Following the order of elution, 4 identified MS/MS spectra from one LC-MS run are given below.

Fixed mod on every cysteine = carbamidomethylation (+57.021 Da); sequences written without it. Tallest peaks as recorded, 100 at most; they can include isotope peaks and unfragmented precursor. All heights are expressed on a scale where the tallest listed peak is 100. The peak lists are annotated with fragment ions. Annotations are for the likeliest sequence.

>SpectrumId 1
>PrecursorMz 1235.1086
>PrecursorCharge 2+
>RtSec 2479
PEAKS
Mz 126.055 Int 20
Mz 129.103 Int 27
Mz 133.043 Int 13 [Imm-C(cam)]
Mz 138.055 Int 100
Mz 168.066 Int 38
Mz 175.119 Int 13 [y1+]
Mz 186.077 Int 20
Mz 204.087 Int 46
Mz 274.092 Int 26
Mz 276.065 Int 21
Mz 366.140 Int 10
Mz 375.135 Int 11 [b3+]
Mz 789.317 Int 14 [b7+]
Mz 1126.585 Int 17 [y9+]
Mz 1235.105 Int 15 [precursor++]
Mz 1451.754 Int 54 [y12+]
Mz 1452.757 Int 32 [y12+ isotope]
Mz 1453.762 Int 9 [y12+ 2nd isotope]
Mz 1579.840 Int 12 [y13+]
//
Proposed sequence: DVCDKGNTKPIDQYIFELSAR
Confidence in the match: good, 90%
Chemical formula: C107H169N29O36S

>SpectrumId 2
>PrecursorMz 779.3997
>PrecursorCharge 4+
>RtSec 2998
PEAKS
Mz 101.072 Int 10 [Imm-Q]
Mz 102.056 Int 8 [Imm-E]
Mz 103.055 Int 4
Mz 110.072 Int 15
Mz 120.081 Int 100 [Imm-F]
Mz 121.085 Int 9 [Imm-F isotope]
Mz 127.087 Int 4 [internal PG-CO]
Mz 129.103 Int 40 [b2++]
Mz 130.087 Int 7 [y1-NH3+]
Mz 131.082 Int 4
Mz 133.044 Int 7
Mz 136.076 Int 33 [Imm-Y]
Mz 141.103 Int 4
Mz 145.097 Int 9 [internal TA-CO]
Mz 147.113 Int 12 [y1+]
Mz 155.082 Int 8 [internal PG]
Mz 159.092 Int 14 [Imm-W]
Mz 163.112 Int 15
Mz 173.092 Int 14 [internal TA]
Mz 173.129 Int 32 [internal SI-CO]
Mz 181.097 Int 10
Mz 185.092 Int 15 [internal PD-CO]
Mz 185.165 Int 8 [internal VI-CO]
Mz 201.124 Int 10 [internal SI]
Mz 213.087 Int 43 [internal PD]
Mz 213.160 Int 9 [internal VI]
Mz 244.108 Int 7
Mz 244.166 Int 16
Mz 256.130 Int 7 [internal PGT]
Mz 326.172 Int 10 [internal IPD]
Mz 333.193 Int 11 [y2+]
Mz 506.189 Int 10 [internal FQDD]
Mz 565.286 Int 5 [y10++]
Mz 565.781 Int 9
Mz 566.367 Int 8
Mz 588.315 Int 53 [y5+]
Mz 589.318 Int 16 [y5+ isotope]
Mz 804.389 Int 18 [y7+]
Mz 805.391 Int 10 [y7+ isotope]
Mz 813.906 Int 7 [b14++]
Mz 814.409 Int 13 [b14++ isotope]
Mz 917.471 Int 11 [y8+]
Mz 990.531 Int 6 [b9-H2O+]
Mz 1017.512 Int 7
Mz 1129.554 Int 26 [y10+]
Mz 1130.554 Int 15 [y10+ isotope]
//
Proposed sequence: KKEVYTATSIFQDDFVIPDISEPGTWK
Confidence in the match: good, 90%
Chemical formula: C144H216N32O45

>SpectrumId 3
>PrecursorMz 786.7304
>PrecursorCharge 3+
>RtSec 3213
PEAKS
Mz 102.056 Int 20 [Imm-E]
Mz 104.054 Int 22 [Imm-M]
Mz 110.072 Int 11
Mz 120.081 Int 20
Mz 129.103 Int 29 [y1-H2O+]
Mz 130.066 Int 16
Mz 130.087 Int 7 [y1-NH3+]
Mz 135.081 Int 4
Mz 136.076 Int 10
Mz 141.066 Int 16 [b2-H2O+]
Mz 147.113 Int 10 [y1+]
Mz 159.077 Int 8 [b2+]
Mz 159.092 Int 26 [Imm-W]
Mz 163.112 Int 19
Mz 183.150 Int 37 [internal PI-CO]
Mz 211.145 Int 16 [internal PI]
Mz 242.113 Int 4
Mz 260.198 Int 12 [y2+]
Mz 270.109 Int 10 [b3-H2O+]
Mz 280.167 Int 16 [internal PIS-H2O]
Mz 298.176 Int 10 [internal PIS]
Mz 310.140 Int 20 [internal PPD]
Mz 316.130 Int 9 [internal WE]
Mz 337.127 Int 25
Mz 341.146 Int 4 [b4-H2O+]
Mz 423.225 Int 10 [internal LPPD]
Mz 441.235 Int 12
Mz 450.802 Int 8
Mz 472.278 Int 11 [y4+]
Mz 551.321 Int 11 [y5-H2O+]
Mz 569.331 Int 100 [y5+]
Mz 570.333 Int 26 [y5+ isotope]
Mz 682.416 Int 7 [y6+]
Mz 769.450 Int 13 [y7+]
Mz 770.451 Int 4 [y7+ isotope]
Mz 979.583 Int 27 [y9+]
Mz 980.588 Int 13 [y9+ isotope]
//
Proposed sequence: GTEAAGTTMWEIMPISLPPDLK
Confidence in the match: good, 90%
Chemical formula: C105H168N24O33S2

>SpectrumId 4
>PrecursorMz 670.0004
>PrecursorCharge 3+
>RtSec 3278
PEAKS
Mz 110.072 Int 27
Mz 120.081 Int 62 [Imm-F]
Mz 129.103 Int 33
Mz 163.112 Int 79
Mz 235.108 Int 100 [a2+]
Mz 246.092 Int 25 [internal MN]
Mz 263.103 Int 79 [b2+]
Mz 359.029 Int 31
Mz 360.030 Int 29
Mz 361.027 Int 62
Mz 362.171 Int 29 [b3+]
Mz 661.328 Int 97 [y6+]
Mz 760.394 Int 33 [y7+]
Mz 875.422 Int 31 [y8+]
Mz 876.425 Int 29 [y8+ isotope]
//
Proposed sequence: DFVMNIVNSLDVGSDNIR
Confidence in the match: good, 90%
Chemical formula: C85H138N24O30S

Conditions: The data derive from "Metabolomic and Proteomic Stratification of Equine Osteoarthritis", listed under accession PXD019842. The sample comes from Equus caballus. Sample conditions: material: synovial fluid; extract: native (no depletion). The sample was digested using trypsin. Acquisition was done on Q Exactive.